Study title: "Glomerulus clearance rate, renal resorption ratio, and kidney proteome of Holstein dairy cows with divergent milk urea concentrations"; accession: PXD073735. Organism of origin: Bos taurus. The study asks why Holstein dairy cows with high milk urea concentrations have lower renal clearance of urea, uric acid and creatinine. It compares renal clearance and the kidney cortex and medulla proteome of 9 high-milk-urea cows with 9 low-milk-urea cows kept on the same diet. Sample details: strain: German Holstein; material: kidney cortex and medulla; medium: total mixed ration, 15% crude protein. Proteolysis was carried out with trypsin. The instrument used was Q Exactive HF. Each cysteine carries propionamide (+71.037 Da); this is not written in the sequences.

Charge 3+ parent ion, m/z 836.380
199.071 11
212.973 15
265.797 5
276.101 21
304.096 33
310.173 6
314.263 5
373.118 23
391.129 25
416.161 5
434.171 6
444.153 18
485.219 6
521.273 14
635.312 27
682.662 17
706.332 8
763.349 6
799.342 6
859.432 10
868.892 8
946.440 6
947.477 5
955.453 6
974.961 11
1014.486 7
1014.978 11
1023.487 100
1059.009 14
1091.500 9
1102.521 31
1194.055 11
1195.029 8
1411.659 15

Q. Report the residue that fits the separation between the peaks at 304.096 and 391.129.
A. Spacing 87.033 -> serine (S), residue mass 87.032.

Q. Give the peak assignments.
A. 310.17 [y2] | 521.27 [y4] | 635.31 [y5] | 1091.50 [y9] | 859.43 [y14++] | 946.44 [y15++] | 974.96 [y16++] | 1023.49 [y17++] | 1059.01 [y18++] | 1102.52 [y19++] | 304.10 [b2] | 391.13 [b3] | 1014.49 [y17-H2O++] | 1014.98 [y17-NH3++] | 373.12 [b3-H2O] | 444.15 [b4-H2O] | 276.10 [a2] | 485.22 [internal PGCGV]

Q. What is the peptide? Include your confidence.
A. CESAPGCGVWQRPMIDNPNYK
Estimated confidence: 99%
Not ruled out: nothing close

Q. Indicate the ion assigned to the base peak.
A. mz=1023.487; ion=y17++; description=the last 17 residues (PGCGVWQRPMIDNPNYK), charge 2+

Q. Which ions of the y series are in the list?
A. y2, y4, y5, y9, y14, y15, y16, y17, y18 and y19.